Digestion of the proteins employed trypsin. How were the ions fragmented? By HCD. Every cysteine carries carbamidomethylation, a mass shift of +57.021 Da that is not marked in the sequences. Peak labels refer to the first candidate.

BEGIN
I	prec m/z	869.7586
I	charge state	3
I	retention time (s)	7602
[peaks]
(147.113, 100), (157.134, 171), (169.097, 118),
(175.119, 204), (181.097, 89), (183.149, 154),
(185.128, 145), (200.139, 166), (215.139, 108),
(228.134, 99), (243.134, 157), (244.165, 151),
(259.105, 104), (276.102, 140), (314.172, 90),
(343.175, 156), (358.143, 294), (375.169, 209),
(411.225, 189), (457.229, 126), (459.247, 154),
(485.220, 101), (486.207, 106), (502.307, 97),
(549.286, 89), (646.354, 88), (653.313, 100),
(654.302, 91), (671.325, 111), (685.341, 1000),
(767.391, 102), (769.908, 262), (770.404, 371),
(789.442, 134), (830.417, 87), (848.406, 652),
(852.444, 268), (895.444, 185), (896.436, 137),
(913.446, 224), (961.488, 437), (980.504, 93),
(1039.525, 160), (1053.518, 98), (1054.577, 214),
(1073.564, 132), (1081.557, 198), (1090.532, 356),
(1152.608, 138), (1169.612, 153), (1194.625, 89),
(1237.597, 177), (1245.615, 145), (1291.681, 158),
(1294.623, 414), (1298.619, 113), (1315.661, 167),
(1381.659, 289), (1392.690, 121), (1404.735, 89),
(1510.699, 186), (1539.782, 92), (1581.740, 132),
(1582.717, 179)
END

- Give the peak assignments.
  y1 (175.12), y3 (459.25), y5 (685.34), y5(2+) (343.18), y6 (848.41), y7 (961.49), y8 (1090.53), y9 (1237.60), y10 (1294.62), y11 (1381.66), y12 (1510.70), y13 (1581.74), b2 (228.13), b3 (375.17), b6 (671.33), b8 (913.45), b3-NH3 (358.14), b4-H2O (485.22), b4-NH3 (486.21), b6-H2O (653.31), a2 (200.14), int AI-CO (157.13), int PA (169.10), int AI (185.13), int IE-CO (215.14), int IE (243.13), int M(ox)Q (276.10), int AIE (314.17), int PAIE (411.23)

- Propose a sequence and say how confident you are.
    QVM(ox)QPAIELAESGFEIYPEFHR [99%]

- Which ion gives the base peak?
  At m/z 685.341: y5, corresponding to the last 5 residues (PEFHR), charge 1+.

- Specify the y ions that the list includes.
  y1, y3, y5, y6, y7, y8, y9, y10, y11, y12 and y13.

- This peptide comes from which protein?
  Glutathione hydrolase proenzyme (ggt, Q6MHR2, Bdellovibrio bacteriovorus), residues 166 to 187.